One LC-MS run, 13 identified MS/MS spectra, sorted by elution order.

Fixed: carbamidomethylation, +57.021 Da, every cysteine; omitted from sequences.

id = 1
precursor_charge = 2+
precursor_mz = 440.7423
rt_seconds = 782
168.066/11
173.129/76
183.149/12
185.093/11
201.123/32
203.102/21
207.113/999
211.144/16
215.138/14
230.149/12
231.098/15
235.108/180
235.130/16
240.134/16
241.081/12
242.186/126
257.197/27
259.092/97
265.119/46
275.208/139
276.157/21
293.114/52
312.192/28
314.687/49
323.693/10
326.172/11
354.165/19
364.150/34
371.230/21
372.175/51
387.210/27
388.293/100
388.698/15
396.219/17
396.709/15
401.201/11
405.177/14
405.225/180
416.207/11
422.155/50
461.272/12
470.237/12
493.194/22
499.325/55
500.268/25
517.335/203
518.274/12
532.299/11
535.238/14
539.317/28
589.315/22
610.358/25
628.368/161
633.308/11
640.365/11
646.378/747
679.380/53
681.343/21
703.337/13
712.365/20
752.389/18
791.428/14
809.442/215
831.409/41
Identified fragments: 207.113 a2, 231.098 int. EE-CO, 235.108 b2, 241.081 int. EE-H2O, 242.186 int. LK, 257.197 y2-H2O, 259.092 int. EE, 265.119 int. YE-CO, 275.208 y2, 293.114 int. YE, 314.687 y5-H2O^2+, 323.693 y5^2+, 354.165 int. EEL-H2O, 364.150 b3, 371.230 int. ELK, 372.175 int. EEL, 388.293 y3, 396.219 y6-H2O^2+, 396.709 y6-NH3^2+, 405.225 y6^2+, 422.155 int. YEE, 493.194 b4, 499.325 y4-H2O, 500.268 int. EELK, 517.335 y4, 535.238 int. YEEL, 628.368 y5-H2O, 646.378 y5, 791.428 y6-H2O, 809.442 y6
Leading candidate: AYEELKK
Confidence: 0.99
Other possibilities: -
Formula: C40H65N9O13 | Observed mass: 879.470 Da

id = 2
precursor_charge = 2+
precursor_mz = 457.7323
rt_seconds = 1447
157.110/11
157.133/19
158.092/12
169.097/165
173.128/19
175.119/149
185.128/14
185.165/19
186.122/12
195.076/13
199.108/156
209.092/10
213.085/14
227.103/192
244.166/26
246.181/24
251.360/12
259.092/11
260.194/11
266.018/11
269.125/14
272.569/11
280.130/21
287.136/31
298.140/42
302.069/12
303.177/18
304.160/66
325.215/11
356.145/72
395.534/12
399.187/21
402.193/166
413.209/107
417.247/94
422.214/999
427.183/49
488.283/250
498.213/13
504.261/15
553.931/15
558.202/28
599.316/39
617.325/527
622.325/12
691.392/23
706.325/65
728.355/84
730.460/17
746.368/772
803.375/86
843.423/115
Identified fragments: 157.110 y1-H2O, 157.133 int. AI-CO, 158.092 y1-NH3, 169.097 b2, 175.119 y1, 185.128 int. AI, 199.108 int. PE-CO, 209.092 int. PE-H2O, 227.103 int. PE, 259.092 int. EE, 280.130 b3-H2O, 287.136 y2-NH3, 298.140 b3, 304.160 y2, 356.145 int. PEE, 399.187 a4, 413.209 y7-H2O^2+, 417.247 y3, 422.214 y7^2+, 427.183 b4, 488.283 y4, 599.316 y5-H2O, 617.325 y5, 728.355 y6-H2O, 746.368 y6, 843.423 y7
Leading candidate: APEEAIER
Confidence: 0.99
Other possibilities: -
Formula: C38H63N11O15 | Observed mass: 913.450 Da

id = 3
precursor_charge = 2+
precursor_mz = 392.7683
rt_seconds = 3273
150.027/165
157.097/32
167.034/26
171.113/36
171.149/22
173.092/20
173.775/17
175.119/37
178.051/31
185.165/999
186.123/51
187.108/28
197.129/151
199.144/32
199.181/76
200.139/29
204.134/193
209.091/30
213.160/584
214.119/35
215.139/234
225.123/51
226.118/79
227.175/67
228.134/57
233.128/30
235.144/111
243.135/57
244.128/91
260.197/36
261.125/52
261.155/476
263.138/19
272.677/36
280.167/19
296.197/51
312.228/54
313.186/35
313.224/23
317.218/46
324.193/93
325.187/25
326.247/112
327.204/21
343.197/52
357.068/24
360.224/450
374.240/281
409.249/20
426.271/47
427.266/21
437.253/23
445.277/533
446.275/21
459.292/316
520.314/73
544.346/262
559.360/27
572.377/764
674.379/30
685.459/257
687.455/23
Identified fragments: 171.149 int. VV-CO, 185.165 a2, 186.123 int. VN-CO, 199.144 int. VV, 199.181 int. LL-CO, 213.160 b2, 214.119 int. VN, 227.175 int. LL, 244.128 y2-NH3, 261.155 y2, 312.228 int. LVV, 313.186 int. VVN, 326.247 b3, 343.197 y3-NH3, 360.224 y3, 426.271 int. LVVN, 459.292 y4, 572.377 y5, 685.459 y6
Leading candidate: VLLVVNK
Confidence: 0.99
Other possibilities: -
Formula: C37H69N9O9 | Observed mass: 783.522 Da
Probable co-eluting peptide: ELVAGLGK, 2+, precursor 393.74. Ions: 204.134 y2, 243.135 b2, 317.218 y3, 374.240 y4, 445.277 y5, 544.346 y6

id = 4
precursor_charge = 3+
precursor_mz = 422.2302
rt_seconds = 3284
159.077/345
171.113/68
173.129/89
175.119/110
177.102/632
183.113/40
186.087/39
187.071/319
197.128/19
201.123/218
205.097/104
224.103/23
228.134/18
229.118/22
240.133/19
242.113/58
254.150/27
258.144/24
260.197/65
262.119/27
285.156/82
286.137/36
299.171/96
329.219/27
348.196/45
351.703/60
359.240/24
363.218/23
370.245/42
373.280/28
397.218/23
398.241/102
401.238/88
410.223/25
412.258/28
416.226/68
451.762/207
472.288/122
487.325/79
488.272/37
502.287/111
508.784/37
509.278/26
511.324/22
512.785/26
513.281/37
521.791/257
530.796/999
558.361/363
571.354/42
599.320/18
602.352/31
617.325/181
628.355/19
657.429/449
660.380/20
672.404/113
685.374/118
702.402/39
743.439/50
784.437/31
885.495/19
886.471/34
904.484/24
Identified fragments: 159.077 int. GT, 173.129 int. TV-CO, 175.119 y1, 177.102 a2, 183.113 int. TV-H2O, 201.123 int. TV, 205.097 b2, 240.133 int. TVG-H2O, 258.144 int. TVG, 262.119 b3, 351.703 y6^2+, 401.238 y7^2+, 416.226 precursor-H2O^3+, 451.762 y8^2+, 502.287 y9^2+, 521.791 y10-H2O^2+, 530.796 y10^2+, 628.355 y5-NH3, 685.374 y6-NH3, 702.402 y6, 784.437 y7-NH3, 885.495 y8-NH3
Leading candidate: GFGTTVGNSLRR
Confidence: 0.99
Other possibilities: -
Formula: C53H89N19O17 | Observed mass: 1263.669 Da
Probable co-eluting peptide: VATVSLPR, 2+, precursor 421.76. Ions: 171.113 b2, 472.288 y4, 571.354 y5, 672.404 y6, 743.439 y7

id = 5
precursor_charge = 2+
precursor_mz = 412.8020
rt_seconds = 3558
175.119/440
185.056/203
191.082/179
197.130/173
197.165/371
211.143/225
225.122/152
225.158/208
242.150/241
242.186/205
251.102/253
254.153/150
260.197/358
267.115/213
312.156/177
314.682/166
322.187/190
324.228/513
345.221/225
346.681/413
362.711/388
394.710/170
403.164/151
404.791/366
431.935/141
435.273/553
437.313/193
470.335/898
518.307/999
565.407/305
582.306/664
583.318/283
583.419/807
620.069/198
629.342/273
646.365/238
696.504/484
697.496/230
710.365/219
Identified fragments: 225.158 b2-NH3, 242.186 b2, 260.197 y2, 324.228 int. IIP, 437.313 int. IIPL, 470.335 y4, 565.407 b5, 583.419 y5, 696.504 y6
Leading candidate: KIIPLIK
Confidence: 0.90
Other possibilities: -
Formula: C41H77N9O8 | Observed mass: 823.589 Da

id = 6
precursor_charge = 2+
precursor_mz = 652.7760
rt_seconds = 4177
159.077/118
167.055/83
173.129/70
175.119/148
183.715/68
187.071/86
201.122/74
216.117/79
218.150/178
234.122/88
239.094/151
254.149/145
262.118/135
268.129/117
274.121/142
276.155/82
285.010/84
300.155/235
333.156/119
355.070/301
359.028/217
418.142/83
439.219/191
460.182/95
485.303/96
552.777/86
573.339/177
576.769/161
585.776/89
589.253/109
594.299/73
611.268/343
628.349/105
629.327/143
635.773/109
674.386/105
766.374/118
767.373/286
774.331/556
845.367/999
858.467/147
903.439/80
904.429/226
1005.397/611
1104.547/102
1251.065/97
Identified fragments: 159.077 a2, 187.071 b2, 274.121 int. LC, 276.155 y2, 300.155 b3, 439.219 y3, 460.182 b4, 611.268 y5, 774.331 y6, 845.367 y7, 1005.397 y8
Leading candidate: ADLCAYGDYEK
Confidence: 0.99
Other possibilities: -
Formula: C56H81N13O21S | Observed mass: 1303.537 Da

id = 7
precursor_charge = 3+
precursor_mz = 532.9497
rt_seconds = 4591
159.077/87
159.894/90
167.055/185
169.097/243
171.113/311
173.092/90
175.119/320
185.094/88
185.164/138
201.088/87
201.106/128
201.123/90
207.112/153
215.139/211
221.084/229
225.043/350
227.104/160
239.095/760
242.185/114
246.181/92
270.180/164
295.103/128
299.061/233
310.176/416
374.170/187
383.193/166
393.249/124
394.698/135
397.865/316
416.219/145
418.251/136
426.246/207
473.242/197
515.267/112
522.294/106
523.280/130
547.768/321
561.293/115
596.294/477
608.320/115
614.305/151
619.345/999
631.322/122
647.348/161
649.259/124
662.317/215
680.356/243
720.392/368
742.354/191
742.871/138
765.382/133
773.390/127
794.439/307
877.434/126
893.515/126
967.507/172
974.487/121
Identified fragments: 242.185 b2, 246.181 y2, 310.176 y5^2+, 374.170 int. PEF, 393.249 y3, 394.698 b8-H2O^2+, 473.242 int. PEFV, 522.294 y4, 619.345 y5, 720.392 y6, 877.434 b9, 974.487 y10-H2O
Leading candidate: IKESFGGSATPEFVK
Confidence: 0.90
Other possibilities: -
Formula: C73H113N17O23 | Observed mass: 1595.827 Da

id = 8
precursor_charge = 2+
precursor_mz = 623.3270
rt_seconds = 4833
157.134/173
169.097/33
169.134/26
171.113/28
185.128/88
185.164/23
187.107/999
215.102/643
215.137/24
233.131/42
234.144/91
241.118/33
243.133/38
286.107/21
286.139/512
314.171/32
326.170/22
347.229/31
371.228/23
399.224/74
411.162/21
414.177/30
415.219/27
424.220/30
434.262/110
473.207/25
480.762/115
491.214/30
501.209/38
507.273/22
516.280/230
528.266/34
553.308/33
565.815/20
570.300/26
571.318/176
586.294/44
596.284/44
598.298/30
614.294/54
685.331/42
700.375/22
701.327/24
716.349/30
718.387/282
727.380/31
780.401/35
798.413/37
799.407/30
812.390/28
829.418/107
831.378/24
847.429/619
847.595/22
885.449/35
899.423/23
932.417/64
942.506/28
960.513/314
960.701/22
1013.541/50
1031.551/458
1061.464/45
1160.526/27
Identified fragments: 157.134 int. AI-CO, 171.113 int. VA, 185.128 int. AI, 187.107 a2, 215.102 b2, 215.137 int. IE-CO, 234.144 y2, 243.133 int. IE, 286.139 b3, 314.171 int. AIE, 347.229 y3, 371.228 a4, 399.224 b4, 414.177 int. EFH, 424.220 y7^2+, 434.262 y4, 480.762 y8^2+, 501.209 int. EFHS, 507.273 y9-H2O^2+, 516.280 y9^2+, 528.266 b5, 553.308 y5-H2O, 565.815 y10^2+, 571.318 y5, 700.375 y6-H2O, 718.387 y6, 812.390 b7, 829.418 y7-H2O, 847.429 y7, 899.423 b8, 942.506 y8-H2O, 960.513 y8, 1013.541 y9-H2O, 1031.551 y9
Leading candidate: DVAIEFHSLSK
Confidence: 0.99
Other possibilities: -
Formula: C56H88N14O18 | Observed mass: 1244.639 Da

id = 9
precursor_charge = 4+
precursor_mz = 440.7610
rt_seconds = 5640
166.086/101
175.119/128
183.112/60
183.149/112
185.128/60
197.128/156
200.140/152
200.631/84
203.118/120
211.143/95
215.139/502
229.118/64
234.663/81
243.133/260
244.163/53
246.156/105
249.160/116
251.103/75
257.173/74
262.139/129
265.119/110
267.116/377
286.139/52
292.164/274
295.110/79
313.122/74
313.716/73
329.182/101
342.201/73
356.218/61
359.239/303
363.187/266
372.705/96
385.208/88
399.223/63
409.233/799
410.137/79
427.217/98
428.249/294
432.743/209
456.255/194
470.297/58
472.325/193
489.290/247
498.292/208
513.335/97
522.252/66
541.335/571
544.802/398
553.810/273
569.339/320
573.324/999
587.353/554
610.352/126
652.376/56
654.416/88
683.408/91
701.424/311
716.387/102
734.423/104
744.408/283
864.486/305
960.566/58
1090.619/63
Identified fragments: 183.112 b2-NH3, 200.140 b2, 262.139 y2, 329.182 b3, 342.201 y6-H2O^2+, 356.218 int. LLE, 363.187 y3, 427.217 int. PITD, 428.249 b4, 432.743 y7^2+, 470.297 int. KEVL, 489.290 y8^2+, 541.335 b5, 544.802 y9-H2O^2+, 553.810 y9^2+, 573.324 y5, 610.352 y10^2+, 654.416 b6, 683.408 y6-H2O, 701.424 y6, 864.486 y7
Leading candidate: AKEVLLEIYKPITDK
Confidence: 0.99
Other possibilities: -
Formula: C82H138N18O24 | Observed mass: 1759.015 Da
Probable co-eluting peptide: M(ox)FDILAR, 2+, precursor 441.23. Ions: 175.119 y1, 246.156 y2, 295.110 b2, 359.239 y3, 410.137 b3, 472.325 y4, 587.353 y5, 734.423 y6

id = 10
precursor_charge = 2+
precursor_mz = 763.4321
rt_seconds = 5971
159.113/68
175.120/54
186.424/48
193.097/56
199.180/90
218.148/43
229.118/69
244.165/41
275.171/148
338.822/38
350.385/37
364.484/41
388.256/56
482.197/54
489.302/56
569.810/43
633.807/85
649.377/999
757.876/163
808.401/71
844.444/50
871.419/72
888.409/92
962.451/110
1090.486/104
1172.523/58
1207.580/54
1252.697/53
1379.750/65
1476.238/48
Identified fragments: 218.148 y2, 229.118 b2, 275.171 y3, 388.256 y4, 489.302 y5, 569.810 b10^2+, 649.377 y12^2+, 1379.750 b13
Leading candidate: LDPEREAILTIGAK
Confidence: 0.90
Other possibilities: -
Formula: C67H116N18O22 | Observed mass: 1524.850 Da

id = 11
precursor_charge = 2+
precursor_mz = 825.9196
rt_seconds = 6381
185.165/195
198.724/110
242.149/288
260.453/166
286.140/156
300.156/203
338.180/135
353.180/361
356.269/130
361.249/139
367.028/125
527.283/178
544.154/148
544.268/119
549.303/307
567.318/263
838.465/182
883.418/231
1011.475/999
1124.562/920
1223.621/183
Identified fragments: 242.149 int. IQ, 300.156 b3, 338.180 y2, 527.283 b5, 883.418 y7, 1011.475 y9, 1124.562 y10, 1223.621 y11
Leading candidate: GEIQVIGATTVDEYR
Confidence: 0.90
Other possibilities: -
Formula: C71H115N19O26 | Observed mass: 1649.825 Da

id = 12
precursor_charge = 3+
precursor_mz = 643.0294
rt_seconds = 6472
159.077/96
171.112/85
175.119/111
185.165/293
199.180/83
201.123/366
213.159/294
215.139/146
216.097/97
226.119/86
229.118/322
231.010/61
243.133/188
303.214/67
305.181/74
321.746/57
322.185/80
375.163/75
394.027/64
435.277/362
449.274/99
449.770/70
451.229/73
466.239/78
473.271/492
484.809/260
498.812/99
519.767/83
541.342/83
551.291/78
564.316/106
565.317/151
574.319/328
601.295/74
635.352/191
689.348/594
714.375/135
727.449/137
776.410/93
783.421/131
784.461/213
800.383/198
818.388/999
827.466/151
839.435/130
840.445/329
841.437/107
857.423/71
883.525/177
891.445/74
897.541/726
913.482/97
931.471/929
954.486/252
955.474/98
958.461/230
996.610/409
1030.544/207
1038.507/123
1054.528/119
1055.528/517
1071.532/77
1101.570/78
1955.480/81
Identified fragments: 159.077 int. GT, 171.112 int. LG, 185.165 int. IV-CO, 213.159 int. IV, 215.139 int. EL-CO, 226.119 b2-H2O, 243.133 int. EL, 305.181 y3, 449.274 b8^2+, 466.239 y9^2+, 473.271 y5, 498.812 b9^2+, 574.319 y6, 689.348 y7, 784.461 b7, 800.383 y8-H2O, 818.388 y8, 897.541 b8, 931.471 y9, 996.610 b9, 1030.544 y10
Leading candidate: DKLKELGIVLEDTPAGTK
Confidence: 0.99
Other possibilities: -
Formula: C85H147N21O29 | Observed mass: 1926.066 Da
Probable co-eluting peptide: VETNGFAIEFR, 2+, precursor 641.82. Ions: 175.119 y1, 229.118 b2, 322.185 y2, 451.229 y3, 564.316 y4, 635.352 y5, 1054.528 y9

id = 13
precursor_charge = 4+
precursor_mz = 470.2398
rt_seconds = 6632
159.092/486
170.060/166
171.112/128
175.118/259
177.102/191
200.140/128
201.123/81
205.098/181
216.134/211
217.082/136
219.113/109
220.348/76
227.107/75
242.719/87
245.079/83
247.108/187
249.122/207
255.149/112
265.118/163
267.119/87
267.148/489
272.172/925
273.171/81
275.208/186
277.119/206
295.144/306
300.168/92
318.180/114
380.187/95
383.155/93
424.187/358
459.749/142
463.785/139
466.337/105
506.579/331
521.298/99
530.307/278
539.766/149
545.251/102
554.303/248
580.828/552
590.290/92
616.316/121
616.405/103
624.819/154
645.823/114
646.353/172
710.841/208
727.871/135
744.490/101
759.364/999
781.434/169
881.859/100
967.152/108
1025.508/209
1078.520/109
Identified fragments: 267.148 a2, 275.208 y2, 295.144 b2, 424.187 b3, 463.785 y8-H2O^2+, 521.298 y9-H2O^2+, 530.307 y9^2+, 580.828 y10^2+, 616.405 y5, 646.353 y11^2+, 727.871 y12^2+, 744.490 y6
Leading candidate: FFEYMTDEAKEVIKK
Confidence: 0.99
Other possibilities: -
Formula: C87H132N18O26S | Observed mass: 1876.930 Da

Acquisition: The sample was taken from Aquifex aeolicus. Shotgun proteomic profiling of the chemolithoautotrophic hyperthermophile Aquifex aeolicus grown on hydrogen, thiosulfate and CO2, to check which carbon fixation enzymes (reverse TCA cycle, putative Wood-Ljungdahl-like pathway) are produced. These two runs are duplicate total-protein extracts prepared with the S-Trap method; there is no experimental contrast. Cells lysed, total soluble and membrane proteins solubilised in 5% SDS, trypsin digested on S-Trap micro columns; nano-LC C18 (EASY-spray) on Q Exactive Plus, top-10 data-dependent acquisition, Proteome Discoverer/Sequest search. The sample: strain: VF5; material: cells; medium: SME mineral medium with H2/CO2 and thiosulfate; time: late exponential phase; extract: soluble fraction. The proteins underwent trypsin digestion. The fragmentation method was HCD.